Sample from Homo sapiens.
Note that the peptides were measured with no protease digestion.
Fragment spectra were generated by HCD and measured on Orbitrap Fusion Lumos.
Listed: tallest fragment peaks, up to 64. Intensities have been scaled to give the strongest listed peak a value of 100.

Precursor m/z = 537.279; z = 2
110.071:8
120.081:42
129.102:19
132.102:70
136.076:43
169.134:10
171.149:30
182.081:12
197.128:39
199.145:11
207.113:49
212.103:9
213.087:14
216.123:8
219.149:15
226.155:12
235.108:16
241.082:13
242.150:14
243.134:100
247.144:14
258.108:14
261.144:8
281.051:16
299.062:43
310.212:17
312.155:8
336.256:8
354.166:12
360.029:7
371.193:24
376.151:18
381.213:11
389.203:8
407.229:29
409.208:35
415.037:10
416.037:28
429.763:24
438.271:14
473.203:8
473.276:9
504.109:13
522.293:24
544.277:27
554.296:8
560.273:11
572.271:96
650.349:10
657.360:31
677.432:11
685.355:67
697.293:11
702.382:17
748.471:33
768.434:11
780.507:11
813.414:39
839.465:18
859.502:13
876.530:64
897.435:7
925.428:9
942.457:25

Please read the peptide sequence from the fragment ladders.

In neutral form, the 2+ precursor at m/z 537.279 has a mass of 1072.543 Da.

Series: y; read from: C-terminus; start: water plus a proton (19.018):
y1 132.102: +113.084 = L/I
y2 261.144: +129.042 = E
y3 389.203: +128.059 = Q
MH+ minus the last y ion: 684.35 = a stretch that the mass alone does not identify

b ladder (N-terminus first), start = proton (1.007):
b ion 376.151: +375.144 = a stretch that the mass alone does not identify
b ion 473.203: +97.052 = P
b ion 572.271: +99.068 = V
b ion 685.355: +113.084 = L/I
b ion 813.414: +128.059 = Q
b ion 942.457: +129.043 = E
Going from the last b ion to the whole peptide (MH+ minus water): 113.08 = L/I

Sequence with mass gaps: <gap 375.144>PVLQEL. L is written for L/I.

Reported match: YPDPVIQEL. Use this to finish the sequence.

YPD accounts for the 375.144 gap (calc. 375.143).
Peptide mass: 1072.544 Da (calculated).

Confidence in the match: near certain
Peak annotations:
m/z 132.102: y1
m/z 136.076: immonium Y
m/z 243.134: y2-H2O
m/z 261.144: y2
m/z 310.212: internal-PVI
m/z 312.155: internal-DPV
m/z 371.193: y3-H2O
m/z 376.151: b3
m/z 389.203: y3
m/z 409.208: internal-PDPV
m/z 438.271: internal-PVIQ
m/z 473.203: b4
m/z 522.293: internal-PDPVI
m/z 544.277: a5
m/z 572.271: b5
m/z 650.349: internal-PDPVIQ
m/z 657.360: a6
m/z 685.355: b6
m/z 813.414: b7
m/z 925.428: b8-NH3
m/z 942.457: b8
Further peaks fit a co-eluting peptide: SFATLFPKY, 2+, precursor 537.29. Ions: y1 182.081, b2 235.108, y3 407.229, y4 554.296, y6 768.434, y7 839.465